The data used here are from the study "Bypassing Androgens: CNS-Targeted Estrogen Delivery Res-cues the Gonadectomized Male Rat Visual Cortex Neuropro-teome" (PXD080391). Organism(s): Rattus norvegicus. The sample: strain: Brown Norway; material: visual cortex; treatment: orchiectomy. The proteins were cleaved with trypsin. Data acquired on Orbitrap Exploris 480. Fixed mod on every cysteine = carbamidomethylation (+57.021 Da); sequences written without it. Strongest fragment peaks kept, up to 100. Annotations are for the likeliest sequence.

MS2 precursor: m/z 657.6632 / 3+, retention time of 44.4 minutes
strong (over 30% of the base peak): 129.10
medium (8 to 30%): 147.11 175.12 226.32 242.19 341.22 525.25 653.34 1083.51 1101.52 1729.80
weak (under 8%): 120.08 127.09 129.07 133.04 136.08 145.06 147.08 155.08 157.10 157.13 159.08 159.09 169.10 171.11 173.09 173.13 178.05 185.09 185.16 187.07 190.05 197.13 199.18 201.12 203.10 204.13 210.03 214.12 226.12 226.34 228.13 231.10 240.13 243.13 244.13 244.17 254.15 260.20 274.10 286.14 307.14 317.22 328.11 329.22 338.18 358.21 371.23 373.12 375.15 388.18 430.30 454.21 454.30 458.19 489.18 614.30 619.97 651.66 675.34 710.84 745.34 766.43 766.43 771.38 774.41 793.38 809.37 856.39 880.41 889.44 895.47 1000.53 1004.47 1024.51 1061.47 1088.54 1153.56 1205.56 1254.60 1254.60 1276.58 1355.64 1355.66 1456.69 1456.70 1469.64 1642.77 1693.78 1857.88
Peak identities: 120.08 = F immonium, 129.10 = y1-H2O, 133.04 = C(cam) immonium, 147.11 = y1, 242.19 = b2, 274.10 = internal SGE, 307.14 = y2, 329.22 = b3, 371.23 = internal EIK, 375.15 = internal SGET, 454.21 = y3, 489.18 = internal TEEE, 525.25 = y4, 619.97 = y16^3, 651.66 = p-H2O^3, 653.34 = y5, 766.43 = y6, 793.38 = y13^2, 856.39 = y15-H2O^2, 895.47 = y7, 1024.51 = y8, 1153.56 = y9, 1205.56 = b11, 1254.60 = y10, 1355.66 = y11, 1456.70 = y12, 1642.77 = y14, 1729.80 = y15, 1857.88 = y16
Top candidate: LKSGETTTEEEIKAFCK (confidence 99%)
Calculated mass: 1969.9667 Da; Intensity explained: 52%; Backbone bonds with an ion: 16 of 16; Order not shown by the fragments: none